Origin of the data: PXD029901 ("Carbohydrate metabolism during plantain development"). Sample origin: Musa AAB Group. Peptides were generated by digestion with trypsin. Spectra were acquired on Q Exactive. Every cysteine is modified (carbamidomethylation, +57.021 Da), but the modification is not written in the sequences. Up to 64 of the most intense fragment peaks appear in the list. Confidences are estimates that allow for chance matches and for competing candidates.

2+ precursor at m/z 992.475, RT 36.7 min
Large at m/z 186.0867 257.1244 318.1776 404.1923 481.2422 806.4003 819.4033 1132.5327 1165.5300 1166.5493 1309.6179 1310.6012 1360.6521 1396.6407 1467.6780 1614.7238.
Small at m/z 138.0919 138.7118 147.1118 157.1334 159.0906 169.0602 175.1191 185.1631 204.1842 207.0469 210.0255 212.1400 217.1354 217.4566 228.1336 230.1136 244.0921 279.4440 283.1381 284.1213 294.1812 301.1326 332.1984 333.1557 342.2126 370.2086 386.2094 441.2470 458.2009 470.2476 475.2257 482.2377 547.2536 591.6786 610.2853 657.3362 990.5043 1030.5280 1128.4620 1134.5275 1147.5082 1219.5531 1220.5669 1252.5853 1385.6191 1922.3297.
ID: GQAIFASGSPFDPVEYNGK (near certain, 99%)
Chemical formula: C90H130N22O29; Calculated mass: 1982.9374 Da; Bond coverage: 13 of 18; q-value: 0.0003; Residues the ladder does not order: G1-Q2, P10-D12, P13-V14, N17-G18
Labelled peaks: y(1) 147.1118, b(2)-17 169.0602, b(2) 186.0867, b(3) 257.1244, y(3) 318.1776, internal AIF 332.1984, a(4) 342.2126, b(4) 370.2086, y(4) 481.2422, y(5) 610.2853, b(7)-18 657.3362, y(7) 806.4003, b(9) 819.4033, y(11) 1252.5853, y(12) 1309.6179, y(13) 1396.6407, y(14) 1467.6780, y(15) 1614.7238